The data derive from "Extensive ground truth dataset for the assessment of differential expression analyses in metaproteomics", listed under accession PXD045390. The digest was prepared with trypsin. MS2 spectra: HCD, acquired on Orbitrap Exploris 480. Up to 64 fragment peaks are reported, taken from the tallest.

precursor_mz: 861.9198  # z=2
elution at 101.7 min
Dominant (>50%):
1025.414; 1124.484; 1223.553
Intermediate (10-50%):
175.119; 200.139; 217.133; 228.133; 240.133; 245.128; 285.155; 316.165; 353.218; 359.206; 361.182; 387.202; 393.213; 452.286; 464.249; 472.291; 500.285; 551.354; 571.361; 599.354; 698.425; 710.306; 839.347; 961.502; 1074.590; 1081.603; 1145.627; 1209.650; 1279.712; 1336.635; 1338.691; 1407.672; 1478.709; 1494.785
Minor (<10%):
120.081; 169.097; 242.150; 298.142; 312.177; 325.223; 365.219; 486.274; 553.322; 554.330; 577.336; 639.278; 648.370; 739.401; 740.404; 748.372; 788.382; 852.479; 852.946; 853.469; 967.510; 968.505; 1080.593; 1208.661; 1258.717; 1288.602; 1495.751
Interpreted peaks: {"1025.414": "y9", "1124.484": "y10", "1223.553": "y11", "599.354": "b6", "1336.635": "y12", "500.285": "b5", "387.202": "b4", "353.218": "int PAAL", "175.119": "y1", "240.133": "int PAA", "452.286": "int PAALV", "472.291": "a5", "1478.709": "y14", "316.165": "b3", "1407.672": "y13", "245.128": "b2", "217.133": "a2", "571.361": "a6", "361.182": "y3", "698.425": "b7", "839.347": "y7", "359.206": "a4", "551.354": "int PAALVV", "710.306": "y6", "120.081": "F immonium", "169.097": "int PA", "788.382": "y15^2", "639.278": "y5"}
Peptide: FPAALVVGEEAYDADR
Confidence: very high
Mods: none | Formula: C77H115N19O26 | Matched intensity: 67% | Bond coverage: 12 of 15 | Measured neutral mass: 1721.825 Da
Probable co-eluting peptide: NLGVEQIDLWQLHR (2+), giving b2 228.133, b3 285.155, y2 312.177, y4 553.322, y5 739.401, y6 852.479, y7 967.510, y8 1080.593